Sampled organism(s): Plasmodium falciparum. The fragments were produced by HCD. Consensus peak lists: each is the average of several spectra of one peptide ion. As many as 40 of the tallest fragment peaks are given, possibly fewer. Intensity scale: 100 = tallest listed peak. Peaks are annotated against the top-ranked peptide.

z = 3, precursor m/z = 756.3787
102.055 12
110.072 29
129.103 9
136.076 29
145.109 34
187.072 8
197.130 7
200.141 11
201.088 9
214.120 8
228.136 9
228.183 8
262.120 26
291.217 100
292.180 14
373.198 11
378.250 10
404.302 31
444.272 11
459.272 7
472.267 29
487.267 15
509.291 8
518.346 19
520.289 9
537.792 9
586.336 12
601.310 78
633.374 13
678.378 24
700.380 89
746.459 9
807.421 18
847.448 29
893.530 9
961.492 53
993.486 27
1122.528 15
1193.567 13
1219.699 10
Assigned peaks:
291.217,y1
404.302,y2
518.346,y3
678.378,y4
807.421,y5
993.486,y7
1122.528,y8
1193.567,y9
373.198,b2
472.267,b3
601.310,b4
700.380,b5
847.448,b6
961.492,b7
444.272,a3
187.072,internal-EG
200.141,internal-NI-CO
201.088,internal-AE
214.120,internal-NV
228.136,internal-NI
262.120,internal-FN
102.055,immonium E
145.109,cleaved tag
Candidate peptides:
* [iTRAQ4plex]-NNVEVFNIAEGEEC[Carbamidomethyl]NLK[iTRAQ4plex]	firm
Cleavages seen: 14 of 16; Stretches of unproven order: N1-N2, G11-E12